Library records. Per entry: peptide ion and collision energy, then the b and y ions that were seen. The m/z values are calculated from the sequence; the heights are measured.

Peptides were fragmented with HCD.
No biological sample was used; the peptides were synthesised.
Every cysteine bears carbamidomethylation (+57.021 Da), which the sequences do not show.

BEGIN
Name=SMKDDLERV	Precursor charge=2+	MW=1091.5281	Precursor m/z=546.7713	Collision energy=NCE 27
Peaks
219.080,0.083 [b2] 274.187,0.056 [y2] 403.230,0.056 [y3] 437.735,1.000 [y7^2] 462.202,0.083 [b4]
488.232,0.111 [b8^2] 503.255,0.194 [y8^2] 516.314,0.139 [y4] 577.229,0.056 [b5] 631.341,0.194 [y5]
746.368,0.750 [y6] 874.463,0.500 [y7]
END

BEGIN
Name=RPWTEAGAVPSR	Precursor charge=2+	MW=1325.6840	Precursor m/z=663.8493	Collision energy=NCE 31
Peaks
175.119,0.761 [y1] 254.161,0.130 [b2] 359.204,0.304 [y3] 399.698,0.043 [b7^2] 435.217,0.043 [b8^2]
458.272,0.087 [y4] 541.288,0.043 [b4] 576.793,0.022 [b11^2] 585.799,0.174 [y11^2] 586.331,0.130 [y6]
657.368,0.457 [y7] 670.331,0.239 [b5] 741.368,0.043 [b6] 786.410,0.109 [y8] 798.389,0.065 [b7]
869.426,0.391 [b8] 887.458,0.217 [y9] 968.495,1.000 [b9] 1073.537,0.217 [y10] 1152.580,0.283 [b11]
1170.590,0.913 [y11]
END

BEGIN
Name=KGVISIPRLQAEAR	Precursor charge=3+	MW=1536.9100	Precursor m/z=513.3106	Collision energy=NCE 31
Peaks
175.119,0.036 [y1] 186.124,0.018 [b2] 246.156,0.164 [y2] 285.192,0.055 [b3] 398.276,0.036 [b4]
470.770,0.073 [y8^2] 527.312,0.036 [y9^2] 570.828,0.400 [y10^2] 627.370,0.400 [y11^2] 646.888,0.073 [b12^2]
676.904,0.236 [y12^2] 705.415,1.000 [y13^2]
END

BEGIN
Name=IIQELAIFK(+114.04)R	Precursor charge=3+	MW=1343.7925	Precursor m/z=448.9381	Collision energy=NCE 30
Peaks
175.119,0.110 [y1] 227.175,0.090 [b2] 282.666,0.060 [y3^2] 339.208,0.060 [y4^2] 355.234,0.090 [b3]
374.727,0.010 [y5^2] 417.257,0.210 [y2] 431.269,0.010 [y6^2] 484.277,0.240 [b4] 559.819,0.020 [y8^2]
564.325,1.000 [y3] 597.361,0.070 [b5] 668.398,0.070 [b6] 677.409,0.460 [y4] 748.446,0.360 [y5]
861.531,0.190 [y6] 990.573,0.120 [y7]
END

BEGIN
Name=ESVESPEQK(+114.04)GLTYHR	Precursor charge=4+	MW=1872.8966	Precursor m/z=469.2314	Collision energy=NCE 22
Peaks
175.119,0.020 [y1] 217.082,0.050 [b2] 288.648,0.040 [y4^2] 312.178,0.030 [y2] 316.150,0.030 [b3]
330.182,0.030 [y7^3] 372.868,0.020 [y8^3] 373.701,0.070 [y6^2] 415.883,0.010 [y9^3] 448.234,0.590 [y10^3]
475.241,0.070 [y3] 477.244,1.000 [y11^3] 494.770,0.070 [y7^2] 520.258,0.150 [y12^3] 553.281,0.100 [y13^3]
558.799,0.060 [y8^2] 576.289,0.110 [y4] 582.292,0.020 [y14^3] 623.320,0.040 [y9^2] 671.847,0.200 [y10^2]
689.373,0.020 [y5] 715.363,0.130 [y11^2] 746.394,0.020 [y6] 779.884,0.050 [y12^2]
END

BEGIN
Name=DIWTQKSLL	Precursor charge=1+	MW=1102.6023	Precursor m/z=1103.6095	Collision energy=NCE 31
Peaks
229.118,0.220 [b2] 415.198,1.000 [b3] 460.313,0.980 [y4] 516.245,0.650 [b4] 588.372,0.220 [y5]
644.304,0.200 [b5] 689.419,0.310 [y6] 859.431,0.860 [b7] 875.499,0.330 [y7] 972.515,0.250 [b8]
END

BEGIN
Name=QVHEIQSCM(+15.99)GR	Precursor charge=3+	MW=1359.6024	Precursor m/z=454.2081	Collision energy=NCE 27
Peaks
175.119,0.030 [y1] 228.134,0.010 [b2] 232.140,0.250 [y2] 247.622,0.030 [b4^2] 270.107,0.120 [y4^2]
304.164,0.100 [b5^2] 313.623,0.140 [y5^2] 365.193,0.070 [b3] 368.193,0.080 [b6^2] 377.652,0.040 [y6^2]
379.176,0.400 [y3] 411.709,0.020 [b7^2] 434.194,0.010 [y7^2] 494.236,0.240 [b4] 539.206,0.390 [y4]
567.245,0.080 [y9^2] 607.320,0.430 [b5] 616.779,0.020 [y10^2] 626.238,1.000 [y5] 735.378,0.060 [b6]
754.297,0.150 [y6] 822.410,0.020 [b7] 867.381,0.020 [y7] 996.424,0.020 [y8]
END

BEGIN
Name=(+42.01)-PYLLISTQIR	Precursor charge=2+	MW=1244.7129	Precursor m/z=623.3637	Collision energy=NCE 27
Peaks
175.119,0.110 [y1] 288.203,0.170 [y2] 303.134,0.600 [b2] 416.218,1.000 [b3] 472.300,0.020 [y8^2]
517.309,0.250 [y4] 529.302,0.700 [b4] 604.341,0.680 [y5] 642.386,0.220 [b5] 717.425,0.940 [y6]
729.418,0.050 [b6] 830.509,0.560 [y7] 943.594,0.130 [y8] 1071.609,0.020 [b9] 1106.657,0.030 [y9]
END

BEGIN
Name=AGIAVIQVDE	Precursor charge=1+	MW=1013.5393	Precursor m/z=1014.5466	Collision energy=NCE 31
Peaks
148.060,0.040 [y1] 242.150,0.670 [b3] 263.087,0.100 [y2] 313.187,0.740 [b4] 362.156,0.050 [y3]
412.255,1.000 [b5] 490.214,0.110 [y4] 525.340,0.230 [b6] 603.298,0.070 [y5] 653.398,0.160 [b7]
752.466,0.080 [b8]
END

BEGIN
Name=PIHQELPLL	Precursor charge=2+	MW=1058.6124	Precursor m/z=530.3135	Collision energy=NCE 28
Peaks
132.102,0.200 [y1] 211.144,0.230 [b2] 245.186,0.060 [y2] 303.156,0.040 [b5^2] 342.239,0.380 [y3]
348.203,0.050 [b3] 359.698,0.270 [b6^2] 408.224,1.000 [b7^2] 455.323,0.020 [y4] 464.766,0.090 [b8^2]
476.262,0.050 [b4] 605.304,0.250 [b5] 718.388,0.950 [b6] 815.441,0.060 [b7] 928.525,0.230 [b8]
END

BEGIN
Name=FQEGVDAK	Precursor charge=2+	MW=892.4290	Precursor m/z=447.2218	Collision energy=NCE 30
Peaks
147.113,0.220 [y1] 218.150,0.670 [y2] 245.137,0.010 [y5^2] 276.134,0.380 [b2] 333.177,0.280 [y3]
373.688,0.020 [y7^2] 405.177,0.050 [b3] 432.245,0.050 [y4] 489.267,0.400 [y5] 618.309,1.000 [y6]
746.368,0.150 [y7]
END

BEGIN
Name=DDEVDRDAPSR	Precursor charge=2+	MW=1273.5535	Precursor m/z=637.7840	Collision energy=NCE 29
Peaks
175.119,0.190 [y1] 231.061,0.100 [b2] 351.188,0.620 [y6^2] 359.204,0.070 [y3] 360.104,0.160 [b3]
430.241,0.810 [y4] 458.236,0.200 [y8^2] 522.757,1.000 [y9^2] 545.268,0.070 [y5] 580.271,1.000 [y10^2]
730.300,0.080 [b6] 845.327,0.790 [b7] 916.364,0.150 [b8] 1100.449,0.120 [b10]
END